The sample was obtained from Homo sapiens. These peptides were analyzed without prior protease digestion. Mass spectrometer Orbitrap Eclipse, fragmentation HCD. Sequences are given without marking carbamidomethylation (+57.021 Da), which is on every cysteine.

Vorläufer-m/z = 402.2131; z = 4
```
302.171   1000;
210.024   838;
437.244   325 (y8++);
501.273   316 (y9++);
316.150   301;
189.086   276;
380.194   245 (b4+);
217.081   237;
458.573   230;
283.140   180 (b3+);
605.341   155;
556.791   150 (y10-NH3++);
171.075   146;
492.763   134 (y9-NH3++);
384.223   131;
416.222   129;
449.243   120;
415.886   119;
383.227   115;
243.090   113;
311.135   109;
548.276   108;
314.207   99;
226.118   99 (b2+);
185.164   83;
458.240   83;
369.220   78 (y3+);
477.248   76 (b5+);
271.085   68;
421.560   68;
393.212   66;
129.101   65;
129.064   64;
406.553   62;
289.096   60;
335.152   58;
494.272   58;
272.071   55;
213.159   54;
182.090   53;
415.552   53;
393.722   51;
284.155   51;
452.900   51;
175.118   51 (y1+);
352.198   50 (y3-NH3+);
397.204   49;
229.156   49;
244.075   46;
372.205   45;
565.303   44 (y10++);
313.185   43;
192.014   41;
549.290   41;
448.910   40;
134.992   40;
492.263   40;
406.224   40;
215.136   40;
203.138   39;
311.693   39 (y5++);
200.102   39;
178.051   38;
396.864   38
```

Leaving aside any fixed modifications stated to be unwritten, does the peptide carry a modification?
No reportable modification.

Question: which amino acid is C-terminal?
R, arginine.

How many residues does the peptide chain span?
A total of 15 residues.

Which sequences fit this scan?
PQGPPQQGGHPRPPR - 99%